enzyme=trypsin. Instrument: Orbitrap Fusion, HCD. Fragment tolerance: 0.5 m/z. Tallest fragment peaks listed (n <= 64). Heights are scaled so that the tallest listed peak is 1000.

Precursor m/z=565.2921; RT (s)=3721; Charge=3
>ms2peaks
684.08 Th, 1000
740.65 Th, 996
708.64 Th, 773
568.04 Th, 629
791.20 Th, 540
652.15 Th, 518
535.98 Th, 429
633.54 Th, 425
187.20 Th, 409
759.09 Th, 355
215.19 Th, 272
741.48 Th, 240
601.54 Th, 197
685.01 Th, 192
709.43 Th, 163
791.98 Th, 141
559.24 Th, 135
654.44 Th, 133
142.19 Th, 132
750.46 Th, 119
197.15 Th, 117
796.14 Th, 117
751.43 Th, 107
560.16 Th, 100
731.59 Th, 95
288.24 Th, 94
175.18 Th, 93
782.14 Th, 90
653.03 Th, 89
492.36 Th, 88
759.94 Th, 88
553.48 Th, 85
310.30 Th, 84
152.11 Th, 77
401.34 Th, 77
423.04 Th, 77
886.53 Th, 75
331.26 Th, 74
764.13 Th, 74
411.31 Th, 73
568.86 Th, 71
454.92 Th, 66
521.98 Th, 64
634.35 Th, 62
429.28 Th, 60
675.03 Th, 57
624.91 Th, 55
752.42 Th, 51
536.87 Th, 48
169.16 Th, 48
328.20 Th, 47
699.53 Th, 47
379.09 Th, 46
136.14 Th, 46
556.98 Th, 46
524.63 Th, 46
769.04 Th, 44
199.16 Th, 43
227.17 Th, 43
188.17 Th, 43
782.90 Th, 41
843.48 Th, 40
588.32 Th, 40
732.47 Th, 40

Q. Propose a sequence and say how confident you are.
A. LTLTMPETM[Oxidation]SIERR
Match confidence: confident, 98%
Close rivals: none in contention

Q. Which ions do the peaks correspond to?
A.
175.18 y1
187.20 a2
197.15 b2-H2O
215.19 b2
310.30 b3-H2O
328.20 b3
331.26 y2
411.31 b4-H2O
429.28 b4
454.92 y7^2
568.04 y9^2
633.54 y10^2
684.08 y11^2
731.59 y12-H2O^2
740.65 y12^2
782.14 y13-H2O^2
791.20 y13^2